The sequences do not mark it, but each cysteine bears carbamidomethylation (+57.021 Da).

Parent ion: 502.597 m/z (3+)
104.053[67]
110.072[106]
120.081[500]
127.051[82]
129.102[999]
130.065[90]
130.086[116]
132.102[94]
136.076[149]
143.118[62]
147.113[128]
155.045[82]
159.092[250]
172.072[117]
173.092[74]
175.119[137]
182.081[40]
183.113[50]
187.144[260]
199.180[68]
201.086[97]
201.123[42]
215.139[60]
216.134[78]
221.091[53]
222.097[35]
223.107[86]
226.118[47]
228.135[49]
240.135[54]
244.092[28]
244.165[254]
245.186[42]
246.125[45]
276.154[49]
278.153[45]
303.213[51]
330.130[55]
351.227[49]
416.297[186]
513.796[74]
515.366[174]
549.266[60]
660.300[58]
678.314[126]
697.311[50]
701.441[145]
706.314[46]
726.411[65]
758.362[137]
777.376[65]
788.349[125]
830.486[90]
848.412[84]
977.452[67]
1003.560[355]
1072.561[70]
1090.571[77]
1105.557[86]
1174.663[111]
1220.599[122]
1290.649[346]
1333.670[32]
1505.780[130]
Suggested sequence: SKAEEMEWVIKR
Posterior probability: 0.99
Elemental formula: C66H108N18O20S
Monoisotopic mass: 1504.7708 Da
Share of listed intensity explained: 25%
Backbone bonds with an ion: 8 of 11
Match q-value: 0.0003
Protein match: RRM domain-containing protein (NEMVEDRAFT_v1g115454, A7SEP3)
Protein's organism: Nematostella vectensis
Residues the ladder does not order: S1-K2, A3-E4, E5-M6
Interpreted peaks: y10 = 1290.649, W immonium = 159.092, y3 = 416.297, y4 = 515.366, y5 = 701.441, y1 = 175.119, p = 1505.780, y6 = 830.486, b2 = 216.134, y8 = 1090.571, y8-H2O = 1072.561, M immonium = 104.053, internal AEE = 330.130, y2 = 303.213, y5^2 = 351.227

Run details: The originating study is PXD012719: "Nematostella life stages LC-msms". Organism(s): Nematostella vectensis. Digestion: trypsin. The spectra were recorded on Q Exactive. Fragments with a clear isotope pattern were recalculated as singly charged ions.